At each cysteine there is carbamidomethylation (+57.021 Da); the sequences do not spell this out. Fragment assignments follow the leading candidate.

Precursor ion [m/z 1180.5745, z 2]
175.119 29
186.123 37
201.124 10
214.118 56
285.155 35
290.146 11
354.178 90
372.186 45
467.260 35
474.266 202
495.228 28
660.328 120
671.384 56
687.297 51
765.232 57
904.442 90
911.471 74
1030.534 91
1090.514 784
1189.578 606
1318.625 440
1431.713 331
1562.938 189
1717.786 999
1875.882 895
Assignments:
m/z 175.119: y1+
m/z 290.146: y2+
m/z 474.266: y4+
m/z 660.328: y6+
m/z 904.442: y8+
m/z 1090.514: y10+
m/z 1189.578: y11+
m/z 1318.625: y12+
m/z 1431.713: y13+
m/z 1717.786: y16+
m/z 1875.882: y18+
m/z 214.118: b2+
m/z 285.155: b3+
m/z 372.186: b4+
m/z 354.178: b4-H2O+
m/z 467.260: b5-H2O+
m/z 186.123: a2+
m/z 201.124: SI internal
Interpretation: NVASISAGNDLEVGEMIADAIDR
ID confidence: high
Next best: none found
PTMs: none | Formula: C97H162N28O38S | Calculated monoisotopic mass: 2359.1326 Da | Share of listed intensity explained: 90% | Backbone bonds with an ion: 14 of 22 | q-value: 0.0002 | Source protein: Uncharacterized protein (PPAR00522_LOCUS17407, A0A7S0VAL2) | Measured neutral mass: 2359.134 Da | Residues whose order the peaks leave open: N1-V2, S6-A7, G8-D10, G14-E15, M16-I17, A18-D19, A20-I21

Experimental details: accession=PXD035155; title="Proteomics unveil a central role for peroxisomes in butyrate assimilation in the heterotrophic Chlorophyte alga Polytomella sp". The analysed material came from Polytomella sp. SAG 198.80. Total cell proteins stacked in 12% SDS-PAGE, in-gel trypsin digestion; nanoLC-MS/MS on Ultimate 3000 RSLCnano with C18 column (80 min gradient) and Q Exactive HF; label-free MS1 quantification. Experimental condition: strain: SAG 198.80; material: cells; medium: HAP medium with acetate (1 gC/L); time: exponential growth phase. Peptides were produced with trypsin as the protease. What were the spectra measured on? Q Exactive HF.